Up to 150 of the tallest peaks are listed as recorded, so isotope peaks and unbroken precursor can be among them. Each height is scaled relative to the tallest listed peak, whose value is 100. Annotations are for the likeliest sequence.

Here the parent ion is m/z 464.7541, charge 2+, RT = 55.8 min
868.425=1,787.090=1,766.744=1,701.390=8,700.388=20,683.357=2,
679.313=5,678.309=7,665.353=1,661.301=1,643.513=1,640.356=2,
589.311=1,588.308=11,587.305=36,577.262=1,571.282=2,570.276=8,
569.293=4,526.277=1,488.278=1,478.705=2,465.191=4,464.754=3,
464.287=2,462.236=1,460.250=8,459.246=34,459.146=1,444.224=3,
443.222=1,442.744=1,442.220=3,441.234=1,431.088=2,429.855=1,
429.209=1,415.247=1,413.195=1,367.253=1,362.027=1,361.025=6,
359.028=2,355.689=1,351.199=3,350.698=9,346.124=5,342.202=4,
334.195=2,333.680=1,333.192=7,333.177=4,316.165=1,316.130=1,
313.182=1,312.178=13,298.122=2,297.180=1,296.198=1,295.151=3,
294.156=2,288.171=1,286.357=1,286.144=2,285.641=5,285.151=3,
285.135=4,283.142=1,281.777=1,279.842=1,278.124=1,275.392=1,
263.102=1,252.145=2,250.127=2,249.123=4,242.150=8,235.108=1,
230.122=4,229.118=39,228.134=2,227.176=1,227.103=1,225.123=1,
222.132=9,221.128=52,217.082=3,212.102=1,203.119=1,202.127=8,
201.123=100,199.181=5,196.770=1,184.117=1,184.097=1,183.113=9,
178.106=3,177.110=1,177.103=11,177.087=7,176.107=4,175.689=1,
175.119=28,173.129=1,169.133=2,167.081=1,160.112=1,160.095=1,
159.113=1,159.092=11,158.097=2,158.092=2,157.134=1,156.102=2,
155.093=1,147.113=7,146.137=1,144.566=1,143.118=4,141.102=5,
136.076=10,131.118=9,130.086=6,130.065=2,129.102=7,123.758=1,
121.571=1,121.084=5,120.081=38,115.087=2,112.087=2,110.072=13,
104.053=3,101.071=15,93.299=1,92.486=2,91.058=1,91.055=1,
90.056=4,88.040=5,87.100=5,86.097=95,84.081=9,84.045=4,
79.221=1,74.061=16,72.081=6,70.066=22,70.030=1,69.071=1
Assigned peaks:
- a2+, 201.123
- immonium L/I, 86.097
- b2+, 229.118
- immonium F, 120.081
- y4+, 587.305
- y3+, 459.246
- y1+, 175.119
- y5+, 700.388
- immonium Q, 101.071
- immonium H, 110.072
- y2+, 312.178
- y4+ isotope, 588.308
- y5++, 350.698
- a2+ isotope, 202.127
- y4-NH3+, 570.276
- y3+ isotope, 460.250
- y5+ isotope, 701.390
- LQ internal, 242.150
- immonium F isotope, 121.084
- immonium L/I isotope, 87.100
- y4-NH3++, 285.641
- LL-CO internal, 199.181
- a1+, 88.040
- b3+, 342.202
- immonium Q-NH3, 84.045
- FH internal, 285.135
- b2+ isotope, 230.122
- y4-H2O+, 569.293
- y2-NH3+, 295.151
- y3-NH3+, 442.220
- y5++ isotope, 351.199
- prec++, 464.754
- immonium R-NH3, 112.087
- y4-NH3+ isotope, 571.282
- y4-NH3++ isotope, 286.144
- y4++, 294.156
- y5-NH3+, 683.357
- y1-NH3+, 158.092
- y3-H2O+, 441.234
- LL internal, 227.176
- QFH internal, 413.195
- y2+ isotope, 313.182
- y4+ 2nd isotope, 589.311
- LQFH internal, 526.277
- y3-NH3+ isotope, 443.222
Peptide call: DLLQFHR
Est. probability: 98%
PTMs: none; Molecular formula: C42H65N13O11; Theoretical neutral mass: 927.4926 Da; Precursor mass error: +1.1 ppm; Bonds covered: 5 of 6; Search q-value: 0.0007; Source protein: mannose-1-phosphate guanylyltransferase (gmppb, A0A8C4GGE3); Organism: Dicentrarchus labrax; Measured neutral mass: 927.494 Da; Stretches of unproven order: D1-L2

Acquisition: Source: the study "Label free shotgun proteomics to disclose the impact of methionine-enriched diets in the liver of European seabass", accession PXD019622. The sample originates from Dicentrarchus labrax. Recorded for this sample: material: liver; time: 85 days of feeding. Proteolysis was carried out with trypsin. What were the spectra measured on? Q Exactive.